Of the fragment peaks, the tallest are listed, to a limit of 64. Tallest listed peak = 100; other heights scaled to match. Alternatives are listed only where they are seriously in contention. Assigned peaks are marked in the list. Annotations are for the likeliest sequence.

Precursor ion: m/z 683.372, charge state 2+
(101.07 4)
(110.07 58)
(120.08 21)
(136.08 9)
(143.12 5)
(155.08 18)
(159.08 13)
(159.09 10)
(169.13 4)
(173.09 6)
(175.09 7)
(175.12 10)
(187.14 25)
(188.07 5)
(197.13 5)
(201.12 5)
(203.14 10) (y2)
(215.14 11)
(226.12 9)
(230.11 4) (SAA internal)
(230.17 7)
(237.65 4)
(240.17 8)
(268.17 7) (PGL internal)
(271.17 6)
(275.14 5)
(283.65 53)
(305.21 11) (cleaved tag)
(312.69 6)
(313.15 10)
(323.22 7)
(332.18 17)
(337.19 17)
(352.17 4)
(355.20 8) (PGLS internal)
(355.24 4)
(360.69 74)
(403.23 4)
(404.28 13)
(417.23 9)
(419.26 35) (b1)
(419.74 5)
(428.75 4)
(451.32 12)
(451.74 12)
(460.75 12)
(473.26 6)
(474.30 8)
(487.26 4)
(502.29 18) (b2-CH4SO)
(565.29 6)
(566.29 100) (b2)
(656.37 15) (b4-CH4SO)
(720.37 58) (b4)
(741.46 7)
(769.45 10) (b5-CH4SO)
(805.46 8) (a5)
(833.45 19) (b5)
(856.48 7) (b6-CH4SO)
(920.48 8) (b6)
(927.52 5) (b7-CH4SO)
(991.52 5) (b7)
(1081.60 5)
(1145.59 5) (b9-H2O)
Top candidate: (tmtpro)-NM(ox)PGLSAATLA
Reliability: 99%
Monoisotopic mass: 1364.7294 Da | Bonds covered: 7 of 10 | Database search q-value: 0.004 | Protein: Leucine-rich repeat flightless-interacting protein 1 (LRRFIP1, Q32MZ4) | Position in protein: 99-109 | Taxon: Homo sapiens | Residues the ladder does not order: P3-G4, A8-T9, L10-A11

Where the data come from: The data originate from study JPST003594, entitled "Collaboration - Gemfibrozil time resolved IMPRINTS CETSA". Organism of origin: Homo sapiens. Time-resolved IMPRINTS-CETSA (thermal shift proteomics) study of PC3 prostate cancer cells treated with 1 mM gemfibrozil, to find proteins whose thermal stability changes over time after treatment. DMSO control and four treatment times (30 min, 2 h, 6 h, 12 h) in three biological replicates were TMT16-multiplexed per heating temperature and fractionated before LC-MS. Recorded for this sample: strain: PC3; fraction: 7. The sample was digested using trypsin. Mass spectrometer Q Exactive, fragmentation HCD.